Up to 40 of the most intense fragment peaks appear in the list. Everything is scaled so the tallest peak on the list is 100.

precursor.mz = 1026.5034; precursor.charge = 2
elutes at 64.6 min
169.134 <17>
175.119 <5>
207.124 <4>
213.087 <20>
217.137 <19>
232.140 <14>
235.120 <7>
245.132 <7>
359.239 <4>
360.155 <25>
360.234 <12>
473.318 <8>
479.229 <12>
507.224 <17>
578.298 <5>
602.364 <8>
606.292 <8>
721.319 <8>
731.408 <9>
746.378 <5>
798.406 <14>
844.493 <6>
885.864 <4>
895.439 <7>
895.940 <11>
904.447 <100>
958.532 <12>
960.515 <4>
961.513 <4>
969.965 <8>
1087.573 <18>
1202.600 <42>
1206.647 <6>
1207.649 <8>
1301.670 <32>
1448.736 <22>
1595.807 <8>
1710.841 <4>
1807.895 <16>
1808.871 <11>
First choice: LMPDFFVDENLEEIKGR
Confidence: 90%
Modified residues: none; Calculated monoisotopic mass: 2051.0034 Da; Error: -5.4 ppm; Share of listed intensity explained: 83%; From protein: Hydroxysteroid dehydrogenase-like protein 2 (PSYICH_LOCUS8619, A0A9P0GF12); Protein positions: 271-287; Taxon: Psylliodes chrysocephalus; Precursor neutral mass: 2050.992 Da; Order not shown by the fragments: none
Labelled peaks: 175.119 y1, 213.087 int. PD, 217.137 a2, 232.140 y2, 245.132 b2, 360.155 int. PDF, 360.234 y3, 473.318 y4, 507.224 int. PDFF, 602.364 y5, 606.292 int. PDFFV, 721.319 int. PDFFVD, 731.408 y6, 798.406 y13++, 844.493 y7, 895.439 y15-H2O++, 895.940 y15-NH3++, 904.447 y15++, 958.532 y8, 969.965 y16++, 1087.573 y9, 1202.600 y10, 1301.670 y11, 1448.736 y12, 1595.807 y13, 1710.841 y14, 1807.895 y15

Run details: The material is from Psylliodes chrysocephalus. Experimental condition: material: whole body, adult females (pool of 4). Proteolysis: trypsin. Instrument and fragmentation method: Q Exactive, HCD.